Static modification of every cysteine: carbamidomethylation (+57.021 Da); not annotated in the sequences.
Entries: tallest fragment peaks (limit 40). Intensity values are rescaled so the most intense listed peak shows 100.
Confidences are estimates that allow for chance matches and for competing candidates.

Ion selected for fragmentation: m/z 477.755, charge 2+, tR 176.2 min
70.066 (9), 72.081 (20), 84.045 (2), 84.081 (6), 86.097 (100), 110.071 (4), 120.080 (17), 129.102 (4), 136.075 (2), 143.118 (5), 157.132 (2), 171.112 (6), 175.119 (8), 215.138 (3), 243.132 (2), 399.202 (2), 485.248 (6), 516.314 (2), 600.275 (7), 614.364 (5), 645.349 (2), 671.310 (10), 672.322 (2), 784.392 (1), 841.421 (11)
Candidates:
  LGLADYFR (0.99)
Modified residues: none
Chemical formula: C45H67N11O12
Calculated mass: 953.4971 Da
Intensity explained: 73%
Backbone bonds with an ion: 6 of 7
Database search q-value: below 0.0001
Taxon: Pseudomonas putida
Residues whose order the peaks leave open: Y6-F7
What each peak is: imm. L/I (86.097), imm. F (120.080), imm. Y (136.075), a2 (143.118), b2 (171.112), y1 (175.119), y3 (485.248), y4 (600.275), y5 (671.310), y6 (784.392), y7 (841.421)

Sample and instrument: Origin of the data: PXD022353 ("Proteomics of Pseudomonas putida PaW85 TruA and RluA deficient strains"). organism=Pseudomonas putida KT2440. Sample conditions: strain: PaW85 (KT2440 isogenic); material: whole cells; genotype: rluA deletion; medium: M9 glucose + casamino acids; time: mid-log phase. Digestion: trypsin. Source instrument: LTQ Orbitrap XL.